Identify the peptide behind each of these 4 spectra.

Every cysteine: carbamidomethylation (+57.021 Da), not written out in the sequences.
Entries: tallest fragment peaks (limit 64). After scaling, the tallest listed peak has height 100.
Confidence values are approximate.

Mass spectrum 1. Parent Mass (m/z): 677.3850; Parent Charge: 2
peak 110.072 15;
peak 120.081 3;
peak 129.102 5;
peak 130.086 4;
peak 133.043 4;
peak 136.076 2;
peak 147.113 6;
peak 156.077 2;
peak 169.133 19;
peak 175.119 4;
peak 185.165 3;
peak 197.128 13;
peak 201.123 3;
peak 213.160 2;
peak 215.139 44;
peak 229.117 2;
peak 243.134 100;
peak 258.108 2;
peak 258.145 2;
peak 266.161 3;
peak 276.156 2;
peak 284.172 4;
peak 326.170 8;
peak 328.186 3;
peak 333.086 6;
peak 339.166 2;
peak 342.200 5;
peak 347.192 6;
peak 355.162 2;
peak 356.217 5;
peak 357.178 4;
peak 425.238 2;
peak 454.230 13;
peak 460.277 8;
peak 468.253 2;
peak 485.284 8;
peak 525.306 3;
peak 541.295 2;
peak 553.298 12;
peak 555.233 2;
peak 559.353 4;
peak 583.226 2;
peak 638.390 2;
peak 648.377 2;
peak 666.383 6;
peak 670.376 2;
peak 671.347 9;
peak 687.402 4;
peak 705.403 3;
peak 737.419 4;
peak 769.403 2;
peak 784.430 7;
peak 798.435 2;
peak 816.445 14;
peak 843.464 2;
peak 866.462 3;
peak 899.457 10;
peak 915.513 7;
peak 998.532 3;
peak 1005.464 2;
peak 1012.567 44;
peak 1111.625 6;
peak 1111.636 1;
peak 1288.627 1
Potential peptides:
- IEVPVEQVLAEK - 0.99
Theoretical neutral mass: 1352.7551 Da | Error: +0.2 ppm | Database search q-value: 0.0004
Annotated peaks:
peak 110.072 15 <?>;
peak 120.081 3 <?>;
peak 129.102 5 <y1-H2O>;
peak 130.086 4 <y1-NH3>;
peak 133.043 4 <?>;
peak 136.076 2 <?>;
peak 147.113 6 <y1>;
peak 156.077 2 <?>;
peak 169.133 19 <VP-CO internal>;
peak 175.119 4 <?>;
peak 185.165 3 <VL-CO internal>;
peak 197.128 13 <VP internal>;
peak 201.123 3 <EV-CO internal>;
peak 213.160 2 <VL internal>;
peak 215.139 44 <a2>;
peak 229.117 2 <EV internal>;
peak 243.134 100 <b2>;
peak 258.108 2 <EQ internal>;
peak 258.145 2 <y2-H2O>;
peak 266.161 3 <?>;
peak 276.156 2 <y2>;
peak 284.172 4 <?>;
peak 326.170 8 <EVP internal>;
peak 328.186 3 <?>;
peak 333.086 6 <?>;
peak 339.166 2 <VEQ-H2O internal>;
peak 342.200 5 <b3>;
peak 347.192 6 <y3>;
peak 355.162 2 <?>;
peak 356.217 5 <?>;
peak 357.178 4 <VEQ internal>;
peak 425.238 2 <EVPV internal>;
peak 454.230 13 <PVEQ internal>;
peak 460.277 8 <y4>;
peak 468.253 2 <?>;
peak 485.284 8 <?>;
peak 525.306 3 <?>;
peak 541.295 2 <?>;
peak 553.298 12 <PVEQV internal>;
peak 555.233 2 <?>;
peak 559.353 4 <?>;
peak 583.226 2 <?>;
peak 638.390 2 <?>;
peak 648.377 2 <?>;
peak 666.383 6 <PVEQVL internal>;
peak 670.376 2 <y6-NH3>;
peak 671.347 9 <?>;
peak 687.402 4 <y6>;
peak 705.403 3 <?>;
peak 737.419 4 <?>;
peak 769.403 2 <?>;
peak 784.430 7 <?>;
peak 798.435 2 <y7-H2O>;
peak 816.445 14 <y7>;
peak 843.464 2 <?>;
peak 866.462 3 <?>;
peak 899.457 10 <?>;
peak 915.513 7 <y8>;
peak 998.532 3 <?>;
peak 1005.464 2 <?>;
peak 1012.567 44 <y9>;
peak 1111.625 6 <?>;
peak 1111.636 1 <y10>;
peak 1288.627 1 <?>

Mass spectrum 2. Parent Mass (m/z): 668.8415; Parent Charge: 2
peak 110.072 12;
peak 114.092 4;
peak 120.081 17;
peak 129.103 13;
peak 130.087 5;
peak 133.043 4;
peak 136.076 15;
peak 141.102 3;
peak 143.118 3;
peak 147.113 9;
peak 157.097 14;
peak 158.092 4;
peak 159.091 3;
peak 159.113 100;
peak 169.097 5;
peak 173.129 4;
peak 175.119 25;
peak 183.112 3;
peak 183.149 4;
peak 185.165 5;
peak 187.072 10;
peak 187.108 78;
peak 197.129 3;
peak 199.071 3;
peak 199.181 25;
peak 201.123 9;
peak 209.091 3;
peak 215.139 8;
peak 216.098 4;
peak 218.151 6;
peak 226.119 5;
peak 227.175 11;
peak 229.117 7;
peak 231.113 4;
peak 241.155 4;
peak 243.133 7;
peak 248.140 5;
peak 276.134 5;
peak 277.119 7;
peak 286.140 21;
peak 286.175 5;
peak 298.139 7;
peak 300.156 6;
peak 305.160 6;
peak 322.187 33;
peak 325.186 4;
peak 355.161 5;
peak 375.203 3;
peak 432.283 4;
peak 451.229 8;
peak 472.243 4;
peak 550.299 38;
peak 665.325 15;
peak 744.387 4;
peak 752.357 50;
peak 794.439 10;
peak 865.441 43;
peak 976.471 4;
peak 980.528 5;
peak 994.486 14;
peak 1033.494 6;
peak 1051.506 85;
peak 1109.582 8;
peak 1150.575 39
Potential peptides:
- SVVGELSDVEFR - 0.99
Theoretical neutral mass: 1335.6670 Da | Error: +1.0 ppm | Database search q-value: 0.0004
Annotated peaks:
peak 110.072 12 <?>;
peak 114.092 4 <?>;
peak 120.081 17 <imm F>;
peak 129.103 13 <VG-CO internal>;
peak 130.087 5 <?>;
peak 133.043 4 <?>;
peak 136.076 15 <?>;
peak 141.102 3 <?>;
peak 143.118 3 <?>;
peak 147.113 9 <?>;
peak 157.097 14 <VG internal>;
peak 158.092 4 <y1-NH3>;
peak 159.091 3 <?>;
peak 159.113 100 <a2>;
peak 169.097 5 <b2-H2O>;
peak 173.129 4 <LS-CO internal>;
peak 175.119 25 <y1>;
peak 183.112 3 <LS-H2O internal>;
peak 183.149 4 <?>;
peak 185.165 5 <?>;
peak 187.072 10 <GE internal>;
peak 187.108 78 <b2>;
peak 197.129 3 <?>;
peak 199.071 3 <?>;
peak 199.181 25 <?>;
peak 201.123 9 <LS internal>;
peak 209.091 3 <?>;
peak 215.139 8 <EL-CO internal>;
peak 216.098 4 <?>;
peak 218.151 6 <?>;
peak 226.119 5 <?>;
peak 227.175 11 <?>;
peak 229.117 7 <VE internal>;
peak 231.113 4 <?>;
peak 241.155 4 <?>;
peak 243.133 7 <EL internal>;
peak 248.140 5 <?>;
peak 276.134 5 <?>;
peak 277.119 7 <EF internal>;
peak 286.140 21 <VGE internal>;
peak 286.175 5 <b3>;
peak 298.139 7 <?>;
peak 300.156 6 <GEL internal>;
peak 305.160 6 <y2-NH3>;
peak 322.187 33 <y2>;
peak 325.186 4 <b4-H2O>;
peak 355.161 5 <?>;
peak 375.203 3 <?>;
peak 432.283 4 <?>;
peak 451.229 8 <y3>;
peak 472.243 4 <b5>;
peak 550.299 38 <y4>;
peak 665.325 15 <y5>;
peak 744.387 4 <?>;
peak 752.357 50 <y6>;
peak 794.439 10 <?>;
peak 865.441 43 <y7>;
peak 976.471 4 <y8-H2O>;
peak 980.528 5 <?>;
peak 994.486 14 <y8>;
peak 1033.494 6 <y9-H2O>;
peak 1051.506 85 <y9>;
peak 1109.582 8 <?>;
peak 1150.575 39 <y10>

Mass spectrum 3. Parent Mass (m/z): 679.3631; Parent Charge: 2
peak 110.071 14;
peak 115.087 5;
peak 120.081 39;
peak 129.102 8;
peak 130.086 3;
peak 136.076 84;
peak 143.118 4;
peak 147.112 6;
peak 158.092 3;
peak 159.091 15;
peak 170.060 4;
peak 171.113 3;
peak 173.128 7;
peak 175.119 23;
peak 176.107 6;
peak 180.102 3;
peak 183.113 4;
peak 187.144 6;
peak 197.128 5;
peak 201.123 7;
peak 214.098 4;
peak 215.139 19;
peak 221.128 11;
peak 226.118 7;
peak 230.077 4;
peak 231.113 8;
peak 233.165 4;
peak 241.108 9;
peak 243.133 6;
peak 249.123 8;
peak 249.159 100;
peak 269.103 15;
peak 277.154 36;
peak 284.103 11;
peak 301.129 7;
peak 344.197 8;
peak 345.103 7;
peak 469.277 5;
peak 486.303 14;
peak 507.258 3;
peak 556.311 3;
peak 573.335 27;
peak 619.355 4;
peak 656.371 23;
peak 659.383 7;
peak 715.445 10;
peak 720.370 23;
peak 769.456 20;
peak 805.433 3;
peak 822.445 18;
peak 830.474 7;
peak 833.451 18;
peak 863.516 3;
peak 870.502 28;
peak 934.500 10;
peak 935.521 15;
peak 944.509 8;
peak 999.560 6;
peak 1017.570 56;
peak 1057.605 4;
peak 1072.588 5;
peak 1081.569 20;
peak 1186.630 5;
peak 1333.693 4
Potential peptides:
- YIFTLM(ox)SPLTR - 0.99
Theoretical neutral mass: 1356.7112 Da | Error: +0.4 ppm | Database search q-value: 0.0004
Annotated peaks:
peak 110.071 14 <?>;
peak 115.087 5 <?>;
peak 120.081 39 <imm F>;
peak 129.102 8 <?>;
peak 130.086 3 <?>;
peak 136.076 84 <imm Y>;
peak 143.118 4 <?>;
peak 147.112 6 <?>;
peak 158.092 3 <y1-NH3>;
peak 159.091 15 <?>;
peak 170.060 4 <?>;
peak 171.113 3 <?>;
peak 173.128 7 <?>;
peak 175.119 23 <y1>;
peak 176.107 6 <?>;
peak 180.102 3 <?>;
peak 183.113 4 <?>;
peak 187.144 6 <TL-CO internal>;
peak 197.128 5 <TL-H2O internal>;
peak 201.123 7 <?>;
peak 214.098 4 <?>;
peak 215.139 19 <TL internal>;
peak 221.128 11 <FT-CO internal>;
peak 226.118 7 <?>;
peak 230.077 4 <?>;
peak 231.113 8 <FT-H2O internal>;
peak 233.165 4 <?>;
peak 241.108 9 <?>;
peak 243.133 6 <?>;
peak 249.123 8 <FT internal>;
peak 249.159 100 <a2>;
peak 269.103 15 <?>;
peak 277.154 36 <b2>;
peak 284.103 11 <?>;
peak 301.129 7 <?>;
peak 344.197 8 <?>;
peak 345.103 7 <?>;
peak 469.277 5 <y4-NH3>;
peak 486.303 14 <y4>;
peak 507.258 3 <b4-H2O>;
peak 556.311 3 <y5-NH3>;
peak 573.335 27 <y5>;
peak 619.355 4 <?>;
peak 656.371 23 <y6-CH4SO>;
peak 659.383 7 <?>;
peak 715.445 10 <?>;
peak 720.370 23 <y6>;
peak 769.456 20 <y7-CH4SO>;
peak 805.433 3 <?>;
peak 822.445 18 <?>;
peak 830.474 7 <?>;
peak 833.451 18 <y7>;
peak 863.516 3 <?>;
peak 870.502 28 <y8-CH4SO>;
peak 934.500 10 <y8>;
peak 935.521 15 <?>;
peak 944.509 8 <?>;
peak 999.560 6 <?>;
peak 1017.570 56 <y9-CH4SO>;
peak 1057.605 4 <?>;
peak 1072.588 5 <?>;
peak 1081.569 20 <y9>;
peak 1186.630 5 <?>;
peak 1333.693 4 <?>

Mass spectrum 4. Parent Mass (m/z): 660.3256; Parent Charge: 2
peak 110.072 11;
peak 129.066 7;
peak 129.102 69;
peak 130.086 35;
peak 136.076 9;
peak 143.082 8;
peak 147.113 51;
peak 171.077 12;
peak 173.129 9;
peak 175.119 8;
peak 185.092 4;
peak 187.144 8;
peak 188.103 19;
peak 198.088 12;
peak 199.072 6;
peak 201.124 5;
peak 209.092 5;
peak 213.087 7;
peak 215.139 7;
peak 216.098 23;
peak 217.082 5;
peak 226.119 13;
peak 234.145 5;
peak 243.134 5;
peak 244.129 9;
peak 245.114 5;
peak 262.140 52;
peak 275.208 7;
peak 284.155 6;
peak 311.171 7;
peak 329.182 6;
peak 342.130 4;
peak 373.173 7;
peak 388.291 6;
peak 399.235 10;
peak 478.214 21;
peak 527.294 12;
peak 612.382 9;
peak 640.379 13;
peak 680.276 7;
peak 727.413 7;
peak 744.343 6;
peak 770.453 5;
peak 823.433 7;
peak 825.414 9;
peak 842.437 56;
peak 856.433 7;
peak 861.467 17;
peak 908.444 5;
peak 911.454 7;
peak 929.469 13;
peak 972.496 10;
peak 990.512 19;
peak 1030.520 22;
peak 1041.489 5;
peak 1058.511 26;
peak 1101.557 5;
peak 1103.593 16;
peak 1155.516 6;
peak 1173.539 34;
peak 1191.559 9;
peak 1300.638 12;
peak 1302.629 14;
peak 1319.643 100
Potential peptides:
- RLEQLSDSEDK - 0.99
Theoretical neutral mass: 1318.6365 Da | Error: +0.1 ppm | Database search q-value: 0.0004
Annotated peaks:
peak 110.072 11 <?>;
peak 129.066 7 <?>;
peak 129.102 69 <y1-H2O>;
peak 130.086 35 <y1-NH3>;
peak 136.076 9 <?>;
peak 143.082 8 <?>;
peak 147.113 51 <y1>;
peak 171.077 12 <?>;
peak 173.129 9 <LS-CO internal>;
peak 175.119 8 <?>;
peak 185.092 4 <?>;
peak 187.144 8 <?>;
peak 188.103 19 <?>;
peak 198.088 12 <?>;
peak 199.072 6 <SE-H2O internal>;
peak 201.124 5 <LS internal>;
peak 209.092 5 <?>;
peak 213.087 7 <?>;
peak 215.139 7 <LE-CO internal>;
peak 216.098 23 <?>;
peak 217.082 5 <SE internal>;
peak 226.119 13 <?>;
peak 234.145 5 <?>;
peak 243.134 5 <LE internal>;
peak 244.129 9 <y2-H2O>;
peak 245.114 5 <y2-NH3>;
peak 262.140 52 <y2>;
peak 275.208 7 <?>;
peak 284.155 6 <?>;
peak 311.171 7 <QLS-H2O internal>;
peak 329.182 6 <QLS internal>;
peak 342.130 4 <?>;
peak 373.173 7 <y3-H2O>;
peak 388.291 6 <?>;
peak 399.235 10 <b3>;
peak 478.214 21 <y4>;
peak 527.294 12 <b4>;
peak 612.382 9 <a5>;
peak 640.379 13 <b5>;
peak 680.276 7 <y6>;
peak 727.413 7 <b6>;
peak 744.343 6 <?>;
peak 770.453 5 <?>;
peak 823.433 7 <?>;
peak 825.414 9 <b7-NH3>;
peak 842.437 56 <b7>;
peak 856.433 7 <?>;
peak 861.467 17 <?>;
peak 908.444 5 <?>;
peak 911.454 7 <b8-H2O>;
peak 929.469 13 <b8>;
peak 972.496 10 <?>;
peak 990.512 19 <?>;
peak 1030.520 22 <a9>;
peak 1041.489 5 <b9-NH3>;
peak 1058.511 26 <b9>;
peak 1101.557 5 <?>;
peak 1103.593 16 <?>;
peak 1155.516 6 <?>;
peak 1173.539 34 <b10>;
peak 1191.559 9 <?>;
peak 1300.638 12 <?>;
peak 1302.629 14 <?>;
peak 1319.643 100 <parent>

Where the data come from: Species in the dataset: Spodoptera frugiperda and Trichoplusia ni. Cleaved with trypsin. Fragment peaks have been charge-reduced to 1+ wherever their charge could be determined.